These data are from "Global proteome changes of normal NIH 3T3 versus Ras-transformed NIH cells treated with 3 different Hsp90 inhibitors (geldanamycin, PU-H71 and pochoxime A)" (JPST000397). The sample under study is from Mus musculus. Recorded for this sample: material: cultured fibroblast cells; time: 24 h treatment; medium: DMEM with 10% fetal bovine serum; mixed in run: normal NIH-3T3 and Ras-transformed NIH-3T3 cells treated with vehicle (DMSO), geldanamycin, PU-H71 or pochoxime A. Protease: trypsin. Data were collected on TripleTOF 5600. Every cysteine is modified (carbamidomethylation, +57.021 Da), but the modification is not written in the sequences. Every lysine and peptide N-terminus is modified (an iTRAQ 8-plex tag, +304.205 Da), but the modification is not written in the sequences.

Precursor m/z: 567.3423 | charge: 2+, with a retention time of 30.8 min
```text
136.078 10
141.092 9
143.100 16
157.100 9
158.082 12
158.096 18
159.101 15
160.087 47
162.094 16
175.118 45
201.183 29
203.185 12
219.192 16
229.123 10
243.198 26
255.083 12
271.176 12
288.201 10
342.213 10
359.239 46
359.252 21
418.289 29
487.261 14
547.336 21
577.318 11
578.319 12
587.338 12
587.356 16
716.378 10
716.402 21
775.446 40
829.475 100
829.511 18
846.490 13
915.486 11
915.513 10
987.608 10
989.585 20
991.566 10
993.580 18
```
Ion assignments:
* 158.096 = y1-NH3+
* 175.118 = y1+
* 229.123 = y4-NH3++
* 271.176 = y2-NH3+
* 288.201 = y2+
* 342.213 = y3-NH3+
* 359.239 = y3+
* 418.289 = b1+
* 547.336 = b2+
* 587.356 = y5+
* 716.402 = y6+
* 775.446 = b4+
* 846.490 = b5+
Possible identities: {"LELDALR": "almost certain"}
PTMs: only the fixed ones; Chemical formula: C43[13C]7H88N13[15N]O15; Monoisotopic mass: 1132.6759 Da; Mass error: -5.1 ppm; Precursor neutral mass: 1132.670 Da